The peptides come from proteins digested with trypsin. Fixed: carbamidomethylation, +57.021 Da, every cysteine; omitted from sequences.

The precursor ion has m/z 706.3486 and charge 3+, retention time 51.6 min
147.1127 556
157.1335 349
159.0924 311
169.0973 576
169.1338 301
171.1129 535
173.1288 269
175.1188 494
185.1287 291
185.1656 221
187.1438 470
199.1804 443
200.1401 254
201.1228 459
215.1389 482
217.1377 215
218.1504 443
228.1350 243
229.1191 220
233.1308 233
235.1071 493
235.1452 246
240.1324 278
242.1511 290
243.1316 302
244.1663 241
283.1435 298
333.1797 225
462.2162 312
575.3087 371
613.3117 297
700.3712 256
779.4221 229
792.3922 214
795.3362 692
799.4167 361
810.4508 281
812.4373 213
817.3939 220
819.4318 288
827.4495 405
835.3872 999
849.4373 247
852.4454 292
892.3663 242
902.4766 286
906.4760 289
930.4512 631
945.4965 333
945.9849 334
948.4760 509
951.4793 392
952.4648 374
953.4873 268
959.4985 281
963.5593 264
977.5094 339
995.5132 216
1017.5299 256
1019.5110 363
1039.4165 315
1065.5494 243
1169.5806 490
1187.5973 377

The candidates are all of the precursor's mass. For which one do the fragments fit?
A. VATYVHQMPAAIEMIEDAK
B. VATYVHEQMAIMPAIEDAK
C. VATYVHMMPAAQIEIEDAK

Answer: A

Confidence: firm, 99%
Assigned peaks: 147.1127 -> y1 +K; 218.1504 -> y2 +A; 333.1797 -> y3 +D; 462.2162 -> y4 +E; 575.3087 -> y5 +I; 835.3872 -> y7 +EM; 948.4760 -> y8 +I; 1019.5110 -> y9 +A; 1187.5973 -> y11 +PA; 792.3922 -> y14^2 +HQM; 171.1129 -> b2 +VA; 799.4167 -> b7; 930.4512 -> b8 +M; 1169.5806 -> b11 +PAA; 200.1401 -> y2-H2O; 201.1228 -> y2-NH3; 244.1663 -> a3